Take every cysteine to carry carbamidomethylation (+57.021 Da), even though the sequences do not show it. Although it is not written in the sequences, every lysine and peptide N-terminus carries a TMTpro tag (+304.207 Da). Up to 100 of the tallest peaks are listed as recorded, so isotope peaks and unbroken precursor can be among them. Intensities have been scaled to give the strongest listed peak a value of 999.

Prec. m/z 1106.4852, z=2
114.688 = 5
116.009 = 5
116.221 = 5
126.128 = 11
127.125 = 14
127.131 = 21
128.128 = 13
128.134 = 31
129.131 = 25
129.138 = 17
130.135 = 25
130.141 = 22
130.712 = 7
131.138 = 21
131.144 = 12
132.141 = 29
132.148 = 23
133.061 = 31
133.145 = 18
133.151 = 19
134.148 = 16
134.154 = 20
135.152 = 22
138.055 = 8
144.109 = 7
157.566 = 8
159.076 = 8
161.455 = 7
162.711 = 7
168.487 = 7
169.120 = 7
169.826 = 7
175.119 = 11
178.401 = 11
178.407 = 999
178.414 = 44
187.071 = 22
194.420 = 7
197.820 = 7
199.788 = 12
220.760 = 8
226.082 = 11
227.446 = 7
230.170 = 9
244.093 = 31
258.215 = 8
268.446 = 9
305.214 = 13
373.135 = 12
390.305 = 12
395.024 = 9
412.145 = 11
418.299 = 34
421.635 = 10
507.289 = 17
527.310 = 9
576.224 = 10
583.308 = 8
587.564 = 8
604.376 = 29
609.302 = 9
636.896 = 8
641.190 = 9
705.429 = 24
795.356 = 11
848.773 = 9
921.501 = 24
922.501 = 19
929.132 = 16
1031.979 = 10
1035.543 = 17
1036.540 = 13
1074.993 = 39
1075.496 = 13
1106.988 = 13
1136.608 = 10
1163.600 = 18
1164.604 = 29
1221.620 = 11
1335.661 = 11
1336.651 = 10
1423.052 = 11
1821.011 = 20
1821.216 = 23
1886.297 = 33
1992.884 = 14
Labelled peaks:
576.224  y6
418.299  b1 +L
604.376  b2 +W
705.429  b3 +T
921.501  b5 +SE
1035.543  b6 +N
1163.600  b7 +Q
1335.661  b9 +GD
244.093  y2-H2O
390.305  a1
305.214  intact tag
126.128  tag reporter
127.125  tag reporter
127.131  tag reporter
128.128  tag reporter
128.134  tag reporter
129.131  tag reporter
129.138  tag reporter
130.135  tag reporter
130.141  tag reporter
131.138  tag reporter
131.144  tag reporter
132.141  tag reporter
132.148  tag reporter
133.145  tag reporter
133.151  tag reporter
134.148  tag reporter
134.154  tag reporter
135.152  tag reporter
922.501  b5 iso1
1036.540  b6 iso1
Best candidate: LWTSENQGDEGDAGEGEN (0.90)
Modifications: only the fixed ones; Elemental formula: C84[13C]7H135N23[15N]2O39; Calculated monoisotopic mass: 2210.9525 Da; Explained intensity: 27%; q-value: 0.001; Protein: 14-3-3 protein beta/alpha (YWHAB, P31946); Protein positions: 229-246; Peptide ends: one end was not made by the enzyme; Order not shown by the fragments: S4-E5, G8-D9, E10-D12, A13-N18

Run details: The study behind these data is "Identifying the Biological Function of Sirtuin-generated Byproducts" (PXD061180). In terms of species, the sample is from Homo sapiens. The sample: strain: HCT116; material: cell lysate; extract: soluble fraction after 48-58 °C heat gradient; multiplexed treatments: water control, O-acetyl-ADP-ribose, ADP-ribose, nicotinamide, NAD, AMP (1 mM each). Digestion protease: trypsin. Data were collected with HCD fragmentation on Orbitrap Fusion Lumos.